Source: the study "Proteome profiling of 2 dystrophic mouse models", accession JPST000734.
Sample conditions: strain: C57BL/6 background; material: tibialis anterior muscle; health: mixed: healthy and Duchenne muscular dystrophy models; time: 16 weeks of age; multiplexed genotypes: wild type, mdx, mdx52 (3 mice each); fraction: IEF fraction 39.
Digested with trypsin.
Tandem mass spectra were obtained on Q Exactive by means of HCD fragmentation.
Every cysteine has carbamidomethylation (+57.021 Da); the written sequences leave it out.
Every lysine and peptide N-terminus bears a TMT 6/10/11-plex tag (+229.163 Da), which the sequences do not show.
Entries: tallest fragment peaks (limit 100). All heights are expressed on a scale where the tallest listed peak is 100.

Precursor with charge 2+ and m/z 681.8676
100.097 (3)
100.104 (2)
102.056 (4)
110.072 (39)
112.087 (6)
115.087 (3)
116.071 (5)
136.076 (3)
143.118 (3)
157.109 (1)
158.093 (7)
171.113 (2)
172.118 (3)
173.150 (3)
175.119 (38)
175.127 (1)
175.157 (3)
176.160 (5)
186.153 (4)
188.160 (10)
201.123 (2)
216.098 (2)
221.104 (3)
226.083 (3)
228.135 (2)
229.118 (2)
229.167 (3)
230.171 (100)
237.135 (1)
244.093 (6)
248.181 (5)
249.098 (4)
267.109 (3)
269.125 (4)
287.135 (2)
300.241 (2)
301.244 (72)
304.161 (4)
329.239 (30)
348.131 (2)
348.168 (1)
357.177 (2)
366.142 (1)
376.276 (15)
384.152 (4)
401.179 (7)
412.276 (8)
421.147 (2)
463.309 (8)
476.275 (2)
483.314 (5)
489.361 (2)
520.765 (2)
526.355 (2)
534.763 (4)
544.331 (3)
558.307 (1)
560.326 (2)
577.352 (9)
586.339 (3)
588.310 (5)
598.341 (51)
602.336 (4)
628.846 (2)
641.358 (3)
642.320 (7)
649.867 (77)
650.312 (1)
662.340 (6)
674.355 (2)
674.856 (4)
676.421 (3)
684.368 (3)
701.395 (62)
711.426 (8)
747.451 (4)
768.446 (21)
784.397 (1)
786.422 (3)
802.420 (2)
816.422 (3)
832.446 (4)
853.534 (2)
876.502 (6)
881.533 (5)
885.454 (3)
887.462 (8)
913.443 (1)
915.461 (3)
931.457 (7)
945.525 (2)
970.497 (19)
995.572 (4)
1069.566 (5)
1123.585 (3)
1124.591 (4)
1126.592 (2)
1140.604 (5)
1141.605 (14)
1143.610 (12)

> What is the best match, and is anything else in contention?
- VM(+15.99)ADLGLNER (99%)

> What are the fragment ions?
230.171 tag ion
649.867 prec-CH4SO^2
301.244 a1
701.395 y6
598.341 b4-CH4SO
175.119 y1
329.239 b1
768.446 b6-CH4SO
970.497 y9-CH4SO
887.462 y8
412.276 b2-CH4SO
711.426 b5-CH4SO
401.179 y3-NH3
158.093 y1-NH3
112.087 imm R-NH3
662.340 b4
483.314 b3-CH4SO
588.310 y5
881.533 b7-CH4SO
304.161 y2
832.446 b6
995.572 b8-CH4SO
102.056 imm E
816.422 y7
684.368 y6-NH3
287.135 y2-NH3
945.525 b7
476.275 b2
357.177 internal LNE
157.109 y1-H2O

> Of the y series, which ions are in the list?
y1, y2, y5, y6, y7 and y8.